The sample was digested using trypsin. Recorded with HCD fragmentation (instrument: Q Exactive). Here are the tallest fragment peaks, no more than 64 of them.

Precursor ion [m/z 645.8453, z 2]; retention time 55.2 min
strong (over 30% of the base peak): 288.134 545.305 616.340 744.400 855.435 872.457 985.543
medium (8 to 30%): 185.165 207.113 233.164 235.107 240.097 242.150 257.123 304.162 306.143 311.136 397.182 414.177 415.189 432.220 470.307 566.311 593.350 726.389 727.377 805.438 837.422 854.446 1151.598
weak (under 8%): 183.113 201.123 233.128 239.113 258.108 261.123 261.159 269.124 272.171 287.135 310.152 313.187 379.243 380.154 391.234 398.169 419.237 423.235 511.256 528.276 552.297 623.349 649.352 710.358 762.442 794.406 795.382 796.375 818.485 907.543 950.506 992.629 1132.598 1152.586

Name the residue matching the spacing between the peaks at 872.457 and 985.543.
The two peaks differ by 113.086; this matches leucine or isoleucine (L/I), residue mass 113.084.

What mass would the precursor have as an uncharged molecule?
Neutral mass: 1289.676 Da; formula: (m/z − 1.00728) × 2.

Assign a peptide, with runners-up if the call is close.
ASFLQQALQER
Est. probability: 99%

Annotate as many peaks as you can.
872.457 -> y7; 744.400 -> y6; 288.134 -> b3-H2O; 616.340 -> y5; 855.435 -> y7-NH3; 985.543 -> y8; 545.305 -> y4; 432.220 -> y3; 233.164 -> int. FL-CO; 727.377 -> y6-NH3; 304.162 -> y2; 306.143 -> b3; 242.150 -> int. LQ; 240.097 -> int. QE-H2O; 207.113 -> int. SF-CO; 854.446 -> y7-H2O; 726.389 -> y6-H2O; 235.107 -> int. SF; 415.189 -> y3-NH3; 257.123 -> int. QQ; 287.135 -> y2-NH3; 258.108 -> int. QE; 261.159 -> int. FL; 313.187 -> int. QAL; 528.276 -> y4-NH3